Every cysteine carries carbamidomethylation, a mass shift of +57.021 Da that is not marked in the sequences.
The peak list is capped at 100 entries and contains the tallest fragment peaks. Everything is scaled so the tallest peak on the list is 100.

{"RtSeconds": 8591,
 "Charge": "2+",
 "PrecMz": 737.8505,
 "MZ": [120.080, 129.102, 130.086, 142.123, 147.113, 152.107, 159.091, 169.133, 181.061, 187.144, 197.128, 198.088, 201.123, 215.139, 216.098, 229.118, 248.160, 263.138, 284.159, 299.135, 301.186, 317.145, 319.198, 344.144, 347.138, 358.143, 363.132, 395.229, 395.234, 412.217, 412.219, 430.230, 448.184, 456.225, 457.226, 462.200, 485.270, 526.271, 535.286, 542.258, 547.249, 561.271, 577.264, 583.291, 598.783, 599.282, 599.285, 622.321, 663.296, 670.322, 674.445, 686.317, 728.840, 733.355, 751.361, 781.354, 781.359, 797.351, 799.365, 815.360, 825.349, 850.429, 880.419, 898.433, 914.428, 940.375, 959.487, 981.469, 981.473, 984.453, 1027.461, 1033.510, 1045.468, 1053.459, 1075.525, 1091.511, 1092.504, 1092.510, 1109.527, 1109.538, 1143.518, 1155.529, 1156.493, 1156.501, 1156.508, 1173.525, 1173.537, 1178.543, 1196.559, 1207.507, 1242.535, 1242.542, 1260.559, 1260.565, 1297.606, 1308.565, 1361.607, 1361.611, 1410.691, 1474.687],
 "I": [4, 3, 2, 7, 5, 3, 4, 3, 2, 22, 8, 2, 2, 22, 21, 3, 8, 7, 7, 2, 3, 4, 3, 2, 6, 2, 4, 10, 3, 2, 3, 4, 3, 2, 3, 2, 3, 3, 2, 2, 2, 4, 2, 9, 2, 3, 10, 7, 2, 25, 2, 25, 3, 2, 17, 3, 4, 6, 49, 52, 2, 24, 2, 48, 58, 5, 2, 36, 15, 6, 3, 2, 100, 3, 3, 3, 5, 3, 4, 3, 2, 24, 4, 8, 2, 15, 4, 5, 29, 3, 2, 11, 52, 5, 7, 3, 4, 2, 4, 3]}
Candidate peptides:
  LTSQMVESGM[+15.9949]FTK [low]
  LTSQM[+15.9949]VESGMFTK [very low]
Protein match: Phosphoenolpyruvate carboxykinase [GTP] (pckG, A0A0V8RYG4)
Position in protein: 49-61
Precursor neutral mass: 1473.686 Da
Annotation for the leading candidate: 120.08 is Imm-F; 129.10 is y1-18; 130.09 is y1-17; 147.11 is y1; 187.14 is a2; 197.13 is b2-18; 198.09 is int SQ-18; 201.12 is int VE-28; 215.14 is b2; 216.10 is int SQ; 229.12 is int VE; 248.16 is y2; 284.16 is b3-18; 299.14 is int TSQ-18; 317.15 is int TSQ; 347.14 is int SQM; 395.23 is y3; 412.22 is b4-18; 430.23 is b4; 448.18 is int TSQM; 535.29 is y5-64; 561.27 is b5; 599.29 is y5; 622.32 is y6-64; 686.32 is y6; 728.84 is precursor-18(2+); 751.36 is y7-64; 797.35 is y7-18; 815.36 is y7; 850.43 is y8-64; 914.43 is y8; 981.47 is y9-64; 1027.46 is y9-18; 1045.47 is y9; 1109.53 is y10-64; 1156.50 is y10-17; 1173.53 is y10; 1196.56 is y11-64; 1242.54 is y11-18; 1260.56 is y11; 1297.61 is y12-64; 1361.61 is y12; 1474.69 is precursor

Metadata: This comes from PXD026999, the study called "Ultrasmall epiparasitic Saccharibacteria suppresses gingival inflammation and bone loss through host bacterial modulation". The sample analysed here came from Schaalia odontolytica. Sample details: material: cell wall; medium: brain heart infusion (BHI) broth; time: 24 h growth; extract: mutanolysin-released cell wall proteins. Digestion was done with trypsin. MS/MS acquired on Orbitrap Fusion.